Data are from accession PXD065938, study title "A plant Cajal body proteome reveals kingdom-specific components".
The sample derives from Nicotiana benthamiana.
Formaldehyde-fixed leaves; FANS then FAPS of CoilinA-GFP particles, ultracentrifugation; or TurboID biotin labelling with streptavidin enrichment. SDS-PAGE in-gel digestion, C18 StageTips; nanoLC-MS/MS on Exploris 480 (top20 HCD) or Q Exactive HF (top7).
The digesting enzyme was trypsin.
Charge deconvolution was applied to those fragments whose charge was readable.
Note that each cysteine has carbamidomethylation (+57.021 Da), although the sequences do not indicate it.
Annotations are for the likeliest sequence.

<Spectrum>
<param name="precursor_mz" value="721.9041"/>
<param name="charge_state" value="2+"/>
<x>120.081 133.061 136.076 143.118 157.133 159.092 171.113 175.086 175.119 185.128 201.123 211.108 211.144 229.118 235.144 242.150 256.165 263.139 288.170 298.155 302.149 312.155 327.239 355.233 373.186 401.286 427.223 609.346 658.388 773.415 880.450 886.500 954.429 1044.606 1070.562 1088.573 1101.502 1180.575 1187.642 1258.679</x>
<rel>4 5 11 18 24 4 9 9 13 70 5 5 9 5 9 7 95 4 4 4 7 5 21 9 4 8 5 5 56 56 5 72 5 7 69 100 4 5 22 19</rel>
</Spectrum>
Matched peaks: 143.118 is int AV-CO; 157.133 is a2+; 159.092 is Imm-W; 171.113 is int AV; 175.119 is y1+; 185.128 is b2+; 201.123 is int LD-CO; 229.118 is int LD; 242.150 is int AAV; 256.165 is b3+; 302.149 is int VW[Oxidation]; 327.239 is a4+; 355.233 is b4+; 373.186 is int AVW[Oxidation]; 401.286 is y3+; 658.388 is y6+; 773.415 is y7+; 886.500 is y8+; 1070.562 is y9-H2O+; 1088.573 is y9+; 1187.642 is y10+; 1258.679 is y11+
Potential peptides:
#1 IAAVW[Oxidation]LDGAELLR (0.85)
#2 none of these (0.15)
PTMs: oxidation on W5
Molecular formula: C66H107N17O19
Error: +0.5 ppm
Bond coverage: 8 of 12
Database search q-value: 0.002
Precursor neutral mass: 1441.794 Da
Order not shown by the fragments: I1-A2, G8-E10